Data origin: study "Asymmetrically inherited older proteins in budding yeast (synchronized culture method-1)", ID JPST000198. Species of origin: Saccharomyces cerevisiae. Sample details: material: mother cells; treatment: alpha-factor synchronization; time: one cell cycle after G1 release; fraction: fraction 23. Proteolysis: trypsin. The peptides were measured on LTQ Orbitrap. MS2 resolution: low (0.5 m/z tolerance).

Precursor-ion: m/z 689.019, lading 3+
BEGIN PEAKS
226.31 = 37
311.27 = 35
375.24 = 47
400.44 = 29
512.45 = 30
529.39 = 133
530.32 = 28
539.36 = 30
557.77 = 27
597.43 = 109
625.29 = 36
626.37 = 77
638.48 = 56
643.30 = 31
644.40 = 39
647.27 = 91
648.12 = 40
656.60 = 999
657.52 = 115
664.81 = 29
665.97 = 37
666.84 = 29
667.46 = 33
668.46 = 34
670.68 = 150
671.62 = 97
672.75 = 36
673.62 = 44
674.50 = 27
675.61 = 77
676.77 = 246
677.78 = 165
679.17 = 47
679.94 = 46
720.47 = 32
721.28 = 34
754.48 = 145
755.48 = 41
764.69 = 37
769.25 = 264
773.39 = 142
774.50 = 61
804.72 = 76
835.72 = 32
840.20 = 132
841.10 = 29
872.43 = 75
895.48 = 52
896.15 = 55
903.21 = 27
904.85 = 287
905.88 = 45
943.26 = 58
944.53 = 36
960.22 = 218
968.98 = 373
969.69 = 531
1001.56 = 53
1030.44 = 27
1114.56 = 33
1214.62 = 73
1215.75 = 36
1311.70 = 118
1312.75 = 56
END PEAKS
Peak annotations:
mz,ion
539.36,y5
773.39,y7 +FS
872.43,y8 +V
1214.62,y12
1311.70,y13 +P
656.60,y13^2+
769.25,y15^2+ +PK
840.20,y17^2+ +AA
904.85,y18^2+ +E
968.98,y19^2+ +E
529.39,b5
754.48,b7 +PK
597.43,b12^2+
903.21,b17^2+
647.27,b13^2+ or y13-H2O^2+
960.22,b19^2+ or y19-H2O^2+
530.32,b5 isotope
774.50,y7 isotope
1215.75,y12 isotope
1312.75,y13 isotope
First choice: KEEAAPKPPSSAVFSMFGGK, secure, 99%
Modified residues: none
Formula: C93H145N23O28S
Theoretical neutral mass: 2064.0350 Da
Bond coverage: 10 of 19
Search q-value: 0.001
Taxon: Saccharomyces cerevisiae